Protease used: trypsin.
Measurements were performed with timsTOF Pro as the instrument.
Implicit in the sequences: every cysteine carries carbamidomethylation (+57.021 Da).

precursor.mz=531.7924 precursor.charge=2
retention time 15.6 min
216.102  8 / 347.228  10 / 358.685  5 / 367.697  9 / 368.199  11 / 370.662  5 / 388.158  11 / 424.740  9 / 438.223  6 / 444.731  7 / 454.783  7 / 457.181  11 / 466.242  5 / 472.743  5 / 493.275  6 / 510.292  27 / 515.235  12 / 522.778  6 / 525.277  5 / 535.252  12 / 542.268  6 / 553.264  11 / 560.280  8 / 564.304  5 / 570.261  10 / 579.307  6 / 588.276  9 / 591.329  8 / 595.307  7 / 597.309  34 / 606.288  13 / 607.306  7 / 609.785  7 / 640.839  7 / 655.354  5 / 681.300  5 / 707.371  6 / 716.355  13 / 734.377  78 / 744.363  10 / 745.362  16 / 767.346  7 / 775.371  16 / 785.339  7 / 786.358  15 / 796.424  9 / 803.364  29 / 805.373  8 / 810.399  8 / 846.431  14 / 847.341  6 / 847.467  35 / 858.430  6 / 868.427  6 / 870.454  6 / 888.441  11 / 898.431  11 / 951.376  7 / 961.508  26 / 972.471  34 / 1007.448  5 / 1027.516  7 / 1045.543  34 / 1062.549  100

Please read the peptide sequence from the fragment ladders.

Converting the precursor at m/z 531.7924 (2+) to neutral mass gives 1061.570 Da.

y ladder (C-terminus first), start = water + proton (19.018):
y(n) 347.228: +328.210 = a gap, not read here
y(n) 510.292: +163.064 = Y
y(n) 734.377: +224.085 = possibly H + S (order not shown)
y(n) 847.467: +113.090 = L/I
y(n) 961.508: +114.041 = N
What is left from the last y ion to MH+: 101.07 = T

Series: b; read from: N-terminus; start: a proton (1.007):
b2 216.102: +215.095 = possibly N + T, or Q + S (order not shown)
b4 466.242: +250.140 = possibly H + L/I (order not shown)
b5 553.264: +87.022 = S
b7 803.364: +250.100 = possibly S + Y (order not shown)
Whole peptide (MH+, less water) minus the last b ion: 241.20 = a gap, not read here

Joining the ladders at b 466.242 and y 734.377: 137.03 = H
Joining the ladders at b 803.364 and y 347.228: 87.01 = S

The steps fix TNLHSYS(241.20 Da), where a mass stands for residues that they leave open. L stands for leucine or isoleucine, which have the same mass.

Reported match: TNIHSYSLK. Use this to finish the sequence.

LK accounts for the 241.20 gap (calc. 241.179).
Calculated mass 1061.551 Da; observed 1061.570 Da.

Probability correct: 0.90
Assigned peaks:
| m/z | ion |
|---|---|
| 734.377 | y6 |
| 847.467 | y7 |
| 803.364 | b7 |
| 510.292 | y4 |
| 961.508 | y8 |
| 775.371 | a7 |
| 535.252 | b5-H2O |
| 898.431 | b8-H2O |
| 388.158 | int(HSY) |
| 553.264 | b5 |
| 347.228 | y3 |
| 367.697 | y6++ |
| 216.102 | b2 |
| 522.778 | p-H2O++ |
| 493.275 | y4-NH3 |
| 579.307 | y5-H2O |
| 358.685 | y6-H2O++ |
| 472.743 | y8-NH3++ |
| 525.277 | a5 |
| 466.242 | b4 |